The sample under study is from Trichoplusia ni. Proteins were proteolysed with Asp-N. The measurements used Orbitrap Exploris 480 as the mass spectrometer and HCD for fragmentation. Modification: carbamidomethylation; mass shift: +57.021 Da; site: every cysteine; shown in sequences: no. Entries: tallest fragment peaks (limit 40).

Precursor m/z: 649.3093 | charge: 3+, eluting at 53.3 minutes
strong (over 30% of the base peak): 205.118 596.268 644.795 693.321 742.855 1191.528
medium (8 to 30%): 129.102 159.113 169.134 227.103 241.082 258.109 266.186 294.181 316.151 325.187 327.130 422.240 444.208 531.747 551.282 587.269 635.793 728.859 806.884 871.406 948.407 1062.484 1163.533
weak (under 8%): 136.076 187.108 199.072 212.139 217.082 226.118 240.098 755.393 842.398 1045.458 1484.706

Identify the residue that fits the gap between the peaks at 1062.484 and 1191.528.
The match is glutamate (E): gap 129.044, residue mass 129.043.

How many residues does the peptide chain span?
Peptide length = 17 residues.

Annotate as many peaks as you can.
y2 +SV 205.118
y7 755.393
b7 842.398
b9 +GY 1062.484
b9++ 531.747
b10 +E 1191.528
b10++ 596.268
b11++ +P 644.795
b12++ +P 693.321
b13 +V 1484.706
b13++ 742.855
b14++ +Q 806.884
b15++ +E 871.406
y2-H2O 187.108
y3-H2O 316.151
y4-H2O 444.208
b2-H2O 226.118
b2-NH3 227.103
b9-NH3 1045.458
b11-H2O++ 635.793
a10 1163.533
internal SE-H2O 199.072
internal SE 217.082
internal QE-H2O 240.098
internal QE 258.109
internal PPV 294.181
internal PVQ 325.187
internal PPVQ 422.240
internal PPVQE 551.282
imm. Y 136.076

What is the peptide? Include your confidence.
DKSERPEGYEPPVQESV
Confidence in the match: secure, 98%

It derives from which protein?
Small ribosomal subunit protein eS1 (LOC113498677, A0A7E5W2S7), residues 248 to 264.

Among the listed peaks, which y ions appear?
y2 and y7.